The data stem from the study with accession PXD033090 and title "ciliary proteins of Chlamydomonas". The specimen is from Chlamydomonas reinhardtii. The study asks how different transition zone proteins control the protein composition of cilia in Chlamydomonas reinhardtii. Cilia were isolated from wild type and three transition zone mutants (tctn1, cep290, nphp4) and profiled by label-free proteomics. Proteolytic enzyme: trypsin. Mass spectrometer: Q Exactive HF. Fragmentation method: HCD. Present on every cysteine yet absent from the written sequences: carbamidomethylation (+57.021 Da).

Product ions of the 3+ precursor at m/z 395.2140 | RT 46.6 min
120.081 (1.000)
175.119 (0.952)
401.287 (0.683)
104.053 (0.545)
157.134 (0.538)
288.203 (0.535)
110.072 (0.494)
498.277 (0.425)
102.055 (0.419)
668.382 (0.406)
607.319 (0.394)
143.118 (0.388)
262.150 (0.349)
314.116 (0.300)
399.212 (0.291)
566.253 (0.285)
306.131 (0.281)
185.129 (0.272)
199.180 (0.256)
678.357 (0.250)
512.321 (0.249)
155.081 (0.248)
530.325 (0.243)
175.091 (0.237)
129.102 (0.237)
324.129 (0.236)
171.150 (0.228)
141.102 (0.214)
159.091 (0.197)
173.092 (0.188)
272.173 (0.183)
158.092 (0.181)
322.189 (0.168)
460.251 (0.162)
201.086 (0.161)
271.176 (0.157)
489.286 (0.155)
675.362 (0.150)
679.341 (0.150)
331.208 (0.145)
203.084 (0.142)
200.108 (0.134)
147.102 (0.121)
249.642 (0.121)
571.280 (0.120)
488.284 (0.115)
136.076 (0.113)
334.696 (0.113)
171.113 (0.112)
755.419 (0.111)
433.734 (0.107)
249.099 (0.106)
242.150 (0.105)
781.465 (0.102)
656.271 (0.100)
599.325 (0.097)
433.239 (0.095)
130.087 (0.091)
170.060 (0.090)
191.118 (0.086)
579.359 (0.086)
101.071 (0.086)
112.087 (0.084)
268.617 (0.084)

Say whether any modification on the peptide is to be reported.
The answer is no.

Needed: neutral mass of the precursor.
1182.620 Da, where the mass equals 3 times (m/z − 1.00728).

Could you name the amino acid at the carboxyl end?
R (arginine).

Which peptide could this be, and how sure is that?
1. EAMALGIVHSR (confident)

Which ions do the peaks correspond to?
175.119 -> y1 | 104.053 -> immonium M | 110.072 -> immonium H | 498.277 -> y4 | 102.055 -> a1 | 668.382 -> y6 | 262.150 -> y2 | 314.116 -> b3-H2O | 399.212 -> y3 | 173.092 -> a2 | 158.092 -> y1-NH3 | 201.086 -> b2 | 200.108 -> y3^2+ | 249.642 -> y4^2+ | 334.696 -> y6^2+ | 242.150 -> ALG internal | 781.465 -> y7 | 112.087 -> immonium R-NH3

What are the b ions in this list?
b2.

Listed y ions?
y1, y2, y3, y4, y6 and y7.